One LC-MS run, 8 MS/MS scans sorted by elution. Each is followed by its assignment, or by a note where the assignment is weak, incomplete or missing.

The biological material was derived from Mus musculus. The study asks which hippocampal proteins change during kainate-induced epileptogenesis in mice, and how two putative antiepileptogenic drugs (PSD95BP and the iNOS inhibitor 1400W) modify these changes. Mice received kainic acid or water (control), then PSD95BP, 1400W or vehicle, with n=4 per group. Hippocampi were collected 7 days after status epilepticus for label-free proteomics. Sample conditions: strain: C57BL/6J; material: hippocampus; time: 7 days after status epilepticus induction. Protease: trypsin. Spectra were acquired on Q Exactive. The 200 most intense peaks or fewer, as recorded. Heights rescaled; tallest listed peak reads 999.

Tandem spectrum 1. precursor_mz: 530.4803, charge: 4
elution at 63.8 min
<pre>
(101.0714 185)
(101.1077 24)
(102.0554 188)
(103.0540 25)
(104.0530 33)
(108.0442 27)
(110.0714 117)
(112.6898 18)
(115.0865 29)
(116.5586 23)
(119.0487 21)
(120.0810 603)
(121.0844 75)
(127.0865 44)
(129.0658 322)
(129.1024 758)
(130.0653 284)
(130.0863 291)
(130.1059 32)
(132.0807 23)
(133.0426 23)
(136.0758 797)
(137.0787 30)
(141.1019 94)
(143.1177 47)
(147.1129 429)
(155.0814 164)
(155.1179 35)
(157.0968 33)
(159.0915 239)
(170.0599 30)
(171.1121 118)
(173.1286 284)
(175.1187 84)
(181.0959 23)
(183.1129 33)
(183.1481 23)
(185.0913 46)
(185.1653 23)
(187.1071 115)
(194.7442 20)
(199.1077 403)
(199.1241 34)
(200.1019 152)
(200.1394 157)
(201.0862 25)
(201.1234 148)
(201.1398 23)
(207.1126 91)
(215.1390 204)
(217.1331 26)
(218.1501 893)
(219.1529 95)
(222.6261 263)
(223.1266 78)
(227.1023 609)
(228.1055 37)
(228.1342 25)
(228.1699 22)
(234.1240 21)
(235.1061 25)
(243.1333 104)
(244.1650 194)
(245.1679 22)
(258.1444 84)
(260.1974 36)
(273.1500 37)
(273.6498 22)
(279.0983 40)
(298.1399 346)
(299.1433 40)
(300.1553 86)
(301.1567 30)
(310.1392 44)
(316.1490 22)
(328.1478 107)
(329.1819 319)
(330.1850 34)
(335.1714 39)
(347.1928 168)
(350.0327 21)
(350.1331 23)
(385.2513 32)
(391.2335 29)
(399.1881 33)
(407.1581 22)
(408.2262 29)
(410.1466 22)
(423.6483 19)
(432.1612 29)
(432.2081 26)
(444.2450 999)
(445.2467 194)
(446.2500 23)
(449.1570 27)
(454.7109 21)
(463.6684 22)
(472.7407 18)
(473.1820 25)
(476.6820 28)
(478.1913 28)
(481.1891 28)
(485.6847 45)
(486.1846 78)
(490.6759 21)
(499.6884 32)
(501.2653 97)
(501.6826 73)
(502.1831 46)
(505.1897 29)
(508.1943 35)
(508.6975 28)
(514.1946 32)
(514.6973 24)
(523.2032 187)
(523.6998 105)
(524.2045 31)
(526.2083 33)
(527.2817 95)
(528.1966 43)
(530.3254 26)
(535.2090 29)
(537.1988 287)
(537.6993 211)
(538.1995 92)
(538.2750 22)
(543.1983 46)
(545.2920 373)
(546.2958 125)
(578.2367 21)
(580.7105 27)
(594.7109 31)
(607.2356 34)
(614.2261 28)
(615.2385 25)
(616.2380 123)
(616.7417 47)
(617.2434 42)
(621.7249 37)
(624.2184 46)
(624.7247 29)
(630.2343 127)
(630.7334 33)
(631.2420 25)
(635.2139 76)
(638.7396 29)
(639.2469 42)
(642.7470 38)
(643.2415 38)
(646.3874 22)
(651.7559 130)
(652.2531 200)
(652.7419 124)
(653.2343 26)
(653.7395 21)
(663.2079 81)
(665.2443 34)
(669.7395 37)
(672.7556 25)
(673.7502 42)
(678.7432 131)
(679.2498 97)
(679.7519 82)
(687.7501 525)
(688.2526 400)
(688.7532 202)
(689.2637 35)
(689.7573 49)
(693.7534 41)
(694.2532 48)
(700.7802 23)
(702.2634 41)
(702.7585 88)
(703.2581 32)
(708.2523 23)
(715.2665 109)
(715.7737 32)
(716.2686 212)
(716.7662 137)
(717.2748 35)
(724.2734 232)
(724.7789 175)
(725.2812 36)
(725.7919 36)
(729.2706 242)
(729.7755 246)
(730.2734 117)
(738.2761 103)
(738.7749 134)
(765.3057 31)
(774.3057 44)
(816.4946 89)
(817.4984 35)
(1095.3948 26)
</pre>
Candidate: no reliable match

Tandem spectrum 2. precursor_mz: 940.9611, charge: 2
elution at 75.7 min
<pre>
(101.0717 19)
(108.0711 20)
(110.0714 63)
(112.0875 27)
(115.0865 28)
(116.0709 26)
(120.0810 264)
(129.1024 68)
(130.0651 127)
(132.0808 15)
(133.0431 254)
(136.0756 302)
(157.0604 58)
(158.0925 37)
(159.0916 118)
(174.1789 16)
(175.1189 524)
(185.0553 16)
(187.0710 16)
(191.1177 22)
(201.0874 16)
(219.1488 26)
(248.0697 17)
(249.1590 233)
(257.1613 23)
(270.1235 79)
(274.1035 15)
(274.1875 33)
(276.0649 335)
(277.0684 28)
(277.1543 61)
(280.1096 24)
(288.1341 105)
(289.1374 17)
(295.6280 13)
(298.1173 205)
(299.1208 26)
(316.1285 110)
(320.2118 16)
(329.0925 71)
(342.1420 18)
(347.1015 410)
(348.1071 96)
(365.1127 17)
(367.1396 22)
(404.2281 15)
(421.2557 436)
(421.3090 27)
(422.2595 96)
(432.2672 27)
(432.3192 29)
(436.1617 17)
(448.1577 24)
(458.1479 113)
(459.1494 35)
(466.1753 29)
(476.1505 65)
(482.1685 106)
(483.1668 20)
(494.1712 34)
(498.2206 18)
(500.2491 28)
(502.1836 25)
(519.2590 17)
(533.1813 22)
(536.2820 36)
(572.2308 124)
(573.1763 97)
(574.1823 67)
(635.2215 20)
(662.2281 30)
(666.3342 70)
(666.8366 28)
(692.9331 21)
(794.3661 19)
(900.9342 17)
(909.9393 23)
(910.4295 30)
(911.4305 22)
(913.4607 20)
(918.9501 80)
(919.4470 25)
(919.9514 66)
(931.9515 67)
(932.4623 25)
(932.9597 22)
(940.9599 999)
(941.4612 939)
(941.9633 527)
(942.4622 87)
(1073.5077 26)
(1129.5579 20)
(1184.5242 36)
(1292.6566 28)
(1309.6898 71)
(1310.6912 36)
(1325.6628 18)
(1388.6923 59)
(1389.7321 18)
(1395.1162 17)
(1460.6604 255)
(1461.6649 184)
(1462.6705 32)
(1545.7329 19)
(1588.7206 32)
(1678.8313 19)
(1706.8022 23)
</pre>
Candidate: YITGDQLGALYQDFVR plus a sodium ion in place of a proton (+21.982 Da), site not determined
Estimated confidence: speculative, 35%
Fragment annotation:
  101.07 immonium Q
  112.09 immonium R-NH3
  120.08 immonium F
  136.08 immonium Y
  158.09 y1-NH3
  175.12 y1
  249.16 a2
  257.16 y2-NH3
  274.19 y2
  277.15 b2
  404.23 y3-NH3
  421.26 y3
  422.26 y3 13C
  519.26 y4-NH3
  536.28 y4
  572.23 b5
  794.37 y14-NH3++
  931.95 p-H2O++
  940.96 p++
  941.46 p++ 13C
  941.96 p++ 13C2
  942.46 p++ 13C3
  1292.66 y11-NH3
  1309.69 y11
  1310.69 y11 13C
  1460.66 b13
  1461.66 b13 13C
  1462.67 b13 13C2
  1706.80 b15

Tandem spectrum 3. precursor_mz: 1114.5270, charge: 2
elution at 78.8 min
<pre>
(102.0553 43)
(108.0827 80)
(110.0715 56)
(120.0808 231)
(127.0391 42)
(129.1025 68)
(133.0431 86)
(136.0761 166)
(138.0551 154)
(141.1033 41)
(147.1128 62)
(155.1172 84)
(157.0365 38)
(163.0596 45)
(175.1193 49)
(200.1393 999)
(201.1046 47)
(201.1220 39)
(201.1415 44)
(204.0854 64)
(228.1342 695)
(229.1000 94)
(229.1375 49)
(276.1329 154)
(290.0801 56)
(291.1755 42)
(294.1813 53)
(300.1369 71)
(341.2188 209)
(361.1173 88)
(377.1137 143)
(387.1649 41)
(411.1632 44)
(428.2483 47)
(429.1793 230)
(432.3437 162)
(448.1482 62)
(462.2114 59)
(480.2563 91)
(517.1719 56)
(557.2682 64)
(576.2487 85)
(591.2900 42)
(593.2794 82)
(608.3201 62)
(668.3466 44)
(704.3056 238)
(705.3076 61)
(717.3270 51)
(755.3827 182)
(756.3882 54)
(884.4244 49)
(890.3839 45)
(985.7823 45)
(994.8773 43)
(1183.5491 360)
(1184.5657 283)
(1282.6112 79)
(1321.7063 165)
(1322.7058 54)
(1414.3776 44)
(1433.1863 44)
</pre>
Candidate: (cam)-GILSC(cam)EASAVPMAEFQWFK
Estimated confidence: fair, 75%
Fragment annotation:
  102.06 immonium E
  120.08 immonium F
  129.10 y1-H2O
  133.04 immonium C(cam)
  147.11 y1
  200.14 a2
  201.10 int. PM-CO
  201.12 int. LS
  201.14 a2 13C
  228.13 b2
  229.10 int. PM
  229.14 b2 13C
  276.13 int. FQ
  290.08 int. C(cam)E
  294.18 y2
  300.14 int. PMA
  341.22 b3
  361.12 int. C(cam)EA
  377.11 int. SC(cam)E
  428.25 b4
  429.18 int. PMAE
  448.15 int. SC(cam)EA
  462.21 int. FQW
  480.26 y3
  576.25 int. PMAEF
  591.29 y4-NH3
  608.32 y4
  704.31 int. PMAEFQ
  705.31 int. PMAEFQ 13C
  717.33 b6
  755.38 y5
  756.39 y5 13C
  884.42 y6
  1183.55 y9
  1282.61 y10

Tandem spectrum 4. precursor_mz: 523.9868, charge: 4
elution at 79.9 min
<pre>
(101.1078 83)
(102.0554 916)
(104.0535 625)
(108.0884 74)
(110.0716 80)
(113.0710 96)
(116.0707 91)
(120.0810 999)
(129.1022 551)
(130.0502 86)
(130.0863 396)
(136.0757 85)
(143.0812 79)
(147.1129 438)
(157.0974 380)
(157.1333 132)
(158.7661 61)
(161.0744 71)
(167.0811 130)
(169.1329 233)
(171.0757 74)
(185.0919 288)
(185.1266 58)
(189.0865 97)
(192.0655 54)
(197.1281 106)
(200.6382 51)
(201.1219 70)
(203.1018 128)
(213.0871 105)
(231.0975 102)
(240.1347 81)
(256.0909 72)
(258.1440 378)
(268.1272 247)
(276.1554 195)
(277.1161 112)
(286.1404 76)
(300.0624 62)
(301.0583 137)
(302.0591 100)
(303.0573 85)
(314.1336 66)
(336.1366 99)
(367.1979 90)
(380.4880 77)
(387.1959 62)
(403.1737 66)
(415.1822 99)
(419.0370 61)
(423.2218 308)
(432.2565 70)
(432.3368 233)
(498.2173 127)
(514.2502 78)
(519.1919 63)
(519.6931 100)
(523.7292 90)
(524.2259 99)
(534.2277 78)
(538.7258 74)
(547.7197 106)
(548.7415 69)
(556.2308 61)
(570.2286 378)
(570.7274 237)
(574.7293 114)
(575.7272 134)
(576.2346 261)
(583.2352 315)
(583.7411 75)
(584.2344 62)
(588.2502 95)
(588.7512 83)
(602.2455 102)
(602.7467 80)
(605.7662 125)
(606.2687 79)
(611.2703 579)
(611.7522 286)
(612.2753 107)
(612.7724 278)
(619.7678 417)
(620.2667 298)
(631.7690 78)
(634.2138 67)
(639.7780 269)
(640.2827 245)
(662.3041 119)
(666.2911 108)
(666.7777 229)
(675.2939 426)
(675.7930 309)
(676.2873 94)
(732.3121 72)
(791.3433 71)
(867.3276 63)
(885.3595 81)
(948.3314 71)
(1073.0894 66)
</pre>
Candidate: none found

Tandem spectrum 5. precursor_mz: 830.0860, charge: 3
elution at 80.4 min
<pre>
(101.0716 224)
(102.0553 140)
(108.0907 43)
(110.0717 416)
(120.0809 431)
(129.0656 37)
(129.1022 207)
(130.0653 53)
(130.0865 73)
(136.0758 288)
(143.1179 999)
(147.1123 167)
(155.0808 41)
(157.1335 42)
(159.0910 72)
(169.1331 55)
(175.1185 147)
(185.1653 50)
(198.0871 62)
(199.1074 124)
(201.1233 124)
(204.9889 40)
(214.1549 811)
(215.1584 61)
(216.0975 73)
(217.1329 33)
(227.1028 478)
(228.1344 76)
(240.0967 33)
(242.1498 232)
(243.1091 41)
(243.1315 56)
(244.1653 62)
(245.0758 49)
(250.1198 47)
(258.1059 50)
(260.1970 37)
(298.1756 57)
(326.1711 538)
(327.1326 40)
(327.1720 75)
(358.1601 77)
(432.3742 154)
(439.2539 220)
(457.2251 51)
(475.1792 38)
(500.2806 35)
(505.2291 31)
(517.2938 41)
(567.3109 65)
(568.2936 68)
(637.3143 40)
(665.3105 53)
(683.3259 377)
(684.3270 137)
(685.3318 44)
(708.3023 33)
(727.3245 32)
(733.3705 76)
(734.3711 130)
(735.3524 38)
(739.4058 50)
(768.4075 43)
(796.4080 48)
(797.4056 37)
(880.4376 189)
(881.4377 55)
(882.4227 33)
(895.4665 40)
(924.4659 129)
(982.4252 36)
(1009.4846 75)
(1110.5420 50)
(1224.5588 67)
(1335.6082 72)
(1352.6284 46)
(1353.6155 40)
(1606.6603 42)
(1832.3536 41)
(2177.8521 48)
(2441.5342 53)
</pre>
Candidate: (cam)-LAPEVLEDLVQNTEFSEQELK
Estimated confidence: fair, 70%
Fragment annotation:
  101.07 immonium Q
  102.06 immonium E
  120.08 immonium F
  129.10 y1-H2O
  130.09 y1-NH3
  143.12 a1
  147.11 y1
  214.15 a2
  215.16 a2 13C
  242.15 b2
  260.20 y2
  326.17 int. PEV
  327.17 int. PEV 13C
  358.16 int. LED
  439.25 int. PEVL
  457.23 int. VLED
  517.29 y4
  567.31 b5
  568.29 int. PEVLE
  683.33 int. PEVLED
  684.33 int. PEVLED 13C
  685.33 int. PEVLED 13C2
  733.37 y6
  880.44 y7
  881.44 y7 13C
  924.47 b8
  1009.48 y8
  1110.54 y9
  1224.56 y10
  1335.61 y11-NH3
  1352.63 y11

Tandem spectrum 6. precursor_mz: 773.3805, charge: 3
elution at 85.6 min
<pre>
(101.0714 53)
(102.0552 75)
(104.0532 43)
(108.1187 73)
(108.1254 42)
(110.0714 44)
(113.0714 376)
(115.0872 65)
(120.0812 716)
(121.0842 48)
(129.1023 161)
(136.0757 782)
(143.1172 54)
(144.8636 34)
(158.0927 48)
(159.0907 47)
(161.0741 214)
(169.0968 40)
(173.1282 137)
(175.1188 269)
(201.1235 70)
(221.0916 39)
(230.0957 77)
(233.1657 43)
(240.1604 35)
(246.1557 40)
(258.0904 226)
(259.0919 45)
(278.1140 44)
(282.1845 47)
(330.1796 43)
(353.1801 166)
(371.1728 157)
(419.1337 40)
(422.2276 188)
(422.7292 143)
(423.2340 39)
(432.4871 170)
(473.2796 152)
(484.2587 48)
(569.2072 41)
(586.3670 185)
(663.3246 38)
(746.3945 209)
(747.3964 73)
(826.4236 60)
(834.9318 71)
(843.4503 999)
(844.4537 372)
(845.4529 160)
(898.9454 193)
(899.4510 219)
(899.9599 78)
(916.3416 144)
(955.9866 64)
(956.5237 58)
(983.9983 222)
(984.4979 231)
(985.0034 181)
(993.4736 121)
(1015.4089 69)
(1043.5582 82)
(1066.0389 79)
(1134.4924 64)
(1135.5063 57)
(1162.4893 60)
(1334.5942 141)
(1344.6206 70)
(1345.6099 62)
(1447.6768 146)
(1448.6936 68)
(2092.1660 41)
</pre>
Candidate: GMYGIENEVFLSLPC(cam)ILNAR with a sodium ion in place of a proton (+21.982 Da); the site is not settled
Estimated confidence: good, 90%
Fragment annotation:
  102.06 immonium E
  104.05 immonium M
  120.08 immonium F
  121.08 immonium F 13C
  136.08 immonium Y
  158.09 y1-NH3
  161.07 a2
  173.13 int. LS-CO
  175.12 y1
  201.12 int. LS
  221.09 int. YG
  230.10 int. PC(cam)-CO
  246.16 y2
  258.09 int. PC(cam)
  259.09 int. PC(cam) 13C
  371.17 int. LPC(cam)
  422.23 y7++
  422.73 y7++ 13C
  423.23 y7++ 13C2
  473.28 y4
  484.26 int. LPC(cam)I
  586.37 y5
  746.39 y6
  747.40 y6 13C
  826.42 y7-NH3
  843.45 y7
  844.45 y7 13C
  845.45 y7 13C2
  898.95 y15++
  899.45 y15++ 13C
  899.96 y15++ 13C2
  916.34 b8
  956.52 y8
  984.00 y17++
  984.50 y17++ 13C
  985.00 y17++ 13C2
  1015.41 b9
  1043.56 y9
  1162.49 b10

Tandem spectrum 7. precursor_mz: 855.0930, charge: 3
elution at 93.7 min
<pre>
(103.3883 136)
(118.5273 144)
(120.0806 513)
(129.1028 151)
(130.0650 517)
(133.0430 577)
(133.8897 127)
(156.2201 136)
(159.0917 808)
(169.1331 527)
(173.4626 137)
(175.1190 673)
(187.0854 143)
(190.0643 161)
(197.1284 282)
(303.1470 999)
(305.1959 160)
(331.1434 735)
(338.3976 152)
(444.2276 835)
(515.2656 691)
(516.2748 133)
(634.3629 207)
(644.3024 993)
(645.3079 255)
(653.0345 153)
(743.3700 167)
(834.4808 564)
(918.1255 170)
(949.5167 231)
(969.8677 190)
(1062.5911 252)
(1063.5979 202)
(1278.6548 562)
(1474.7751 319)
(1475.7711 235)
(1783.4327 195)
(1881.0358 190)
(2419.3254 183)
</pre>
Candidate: (cam)-C(cam)LIAEVWC(cam)PVTDLDSIQFALR
Estimated confidence: fair, 75%
Fragment annotation:
  120.08 immonium F
  133.04 immonium C(cam)
  159.09 immonium W
  169.13 int. PV-CO
  175.12 y1
  190.06 a1
  197.13 int. PV
  303.15 a2
  331.14 b2
  444.23 b3
  515.27 b4
  634.36 y5
  644.30 b5
  645.31 b5 13C
  743.37 b6
  834.48 y7
  949.52 y8
  1062.59 y9
  1063.60 y9 13C
  1278.65 y11
  1474.78 y13
  1475.77 y13 13C

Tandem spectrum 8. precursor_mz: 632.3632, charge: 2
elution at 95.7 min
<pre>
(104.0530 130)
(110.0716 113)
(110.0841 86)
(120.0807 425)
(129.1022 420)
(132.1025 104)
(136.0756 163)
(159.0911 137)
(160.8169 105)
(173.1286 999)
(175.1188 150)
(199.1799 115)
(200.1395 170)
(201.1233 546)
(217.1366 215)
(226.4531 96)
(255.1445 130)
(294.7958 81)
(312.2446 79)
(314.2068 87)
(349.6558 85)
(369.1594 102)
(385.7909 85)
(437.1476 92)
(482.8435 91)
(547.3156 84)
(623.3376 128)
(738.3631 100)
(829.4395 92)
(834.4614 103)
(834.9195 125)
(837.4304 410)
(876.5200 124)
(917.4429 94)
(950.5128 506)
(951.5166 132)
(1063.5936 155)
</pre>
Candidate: SLLLVDQLIDL and a sodium ion in place of a proton (+21.982 Da), position not fixed by the fragments
Estimated confidence: good, 90%
Fragment annotation:
  132.10 y1
  173.13 a2
  201.12 b2
  314.21 b3
  623.34 y5
  738.36 y6
  837.43 y7
  950.51 y8
  951.52 y8 13C
  1063.59 y9